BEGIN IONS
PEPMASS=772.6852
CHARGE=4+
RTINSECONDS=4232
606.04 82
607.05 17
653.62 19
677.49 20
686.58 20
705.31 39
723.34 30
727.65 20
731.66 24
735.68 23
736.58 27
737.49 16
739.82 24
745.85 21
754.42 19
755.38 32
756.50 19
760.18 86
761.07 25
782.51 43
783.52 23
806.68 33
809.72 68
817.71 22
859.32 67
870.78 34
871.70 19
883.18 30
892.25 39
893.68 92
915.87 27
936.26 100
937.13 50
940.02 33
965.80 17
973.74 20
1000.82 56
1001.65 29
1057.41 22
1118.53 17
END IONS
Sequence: VATPALAAAAGSNYLVVGRPILEAPDPLAAAK
Certainty: strong
Monoisotopic mass: 3086.7128 Da; Mass error: -0.4 ppm; Share of listed intensity explained: 31%; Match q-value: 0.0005; Measured neutral mass: 3086.712 Da
Labelled peaks: {"782.51": "y8", "653.62": "y13^2+", "731.66": "y14^2+", "760.18": "y15^2+", "809.72": "y16^2+", "859.32": "y17^2+", "915.87": "y18^2+", "892.25": "b19^2+", "1118.53": "b23^2+", "883.18": "b19-H2O^2+", "783.52": "y8 M+1"}

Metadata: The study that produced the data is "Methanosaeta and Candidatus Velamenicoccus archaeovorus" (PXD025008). Experimental condition: run type: fraction series; organism: Methanosaeta and Candidatus Velamenicoccus archaeovorus (enrichment culture); material: cells; medium: methanogenic medium with limonene as carbon source; fraction: gel slice 10. Proteins were proteolysed with trypsin. Recorded with CID fragmentation (instrument: LTQ Orbitrap Velos). Expect fragment mass errors of up to 0.5 m/z.